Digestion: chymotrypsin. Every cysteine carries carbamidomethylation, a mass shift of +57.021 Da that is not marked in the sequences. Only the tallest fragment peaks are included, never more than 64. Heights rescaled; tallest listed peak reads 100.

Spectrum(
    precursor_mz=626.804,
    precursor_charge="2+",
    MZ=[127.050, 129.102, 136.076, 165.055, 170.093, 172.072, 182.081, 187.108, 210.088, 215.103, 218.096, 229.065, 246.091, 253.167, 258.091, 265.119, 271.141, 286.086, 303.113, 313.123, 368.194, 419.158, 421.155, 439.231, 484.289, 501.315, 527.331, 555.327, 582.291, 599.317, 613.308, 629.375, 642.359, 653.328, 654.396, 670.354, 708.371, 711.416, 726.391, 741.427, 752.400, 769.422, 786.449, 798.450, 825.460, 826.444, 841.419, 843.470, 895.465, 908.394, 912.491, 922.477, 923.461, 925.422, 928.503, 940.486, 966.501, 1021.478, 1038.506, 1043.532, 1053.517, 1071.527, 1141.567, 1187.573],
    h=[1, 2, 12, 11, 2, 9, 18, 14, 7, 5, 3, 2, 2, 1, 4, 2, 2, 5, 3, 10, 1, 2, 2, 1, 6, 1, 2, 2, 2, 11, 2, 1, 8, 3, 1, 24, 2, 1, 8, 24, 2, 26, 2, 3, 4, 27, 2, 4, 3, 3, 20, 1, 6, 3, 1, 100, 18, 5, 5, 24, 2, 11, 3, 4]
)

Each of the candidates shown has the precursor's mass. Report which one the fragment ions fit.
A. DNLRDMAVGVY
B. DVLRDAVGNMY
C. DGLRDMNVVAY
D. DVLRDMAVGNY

B fits best. Matched fragment ions of the b and y series: 2 for A, 12 for B, 2 for C and 7 for D.

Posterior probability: 99%
Explained peaks:
ion	m/z
y1	182.08
y2	313.12
y8	925.42
y9	1038.51
b2	215.10
b4	484.29
b5	599.32
b6	670.35
b7	769.42
b8	826.44
b9	940.49
b10	1071.53
y8-NH3	908.39
y9-NH3	1021.48
b5-NH3	582.29
b6-NH3	653.33
b7-NH3	752.40
b9-H2O	922.48
b9-NH3	923.46
b10-H2O	1053.52
a2	187.11
a6	642.36
a7	741.43
a8	798.45
a9	912.49
a10	1043.53
int. GN	172.07
int. NM-CO	218.10
int. NM	246.09
int. VGN	271.14
int. GNM	303.11
imm Y	136.08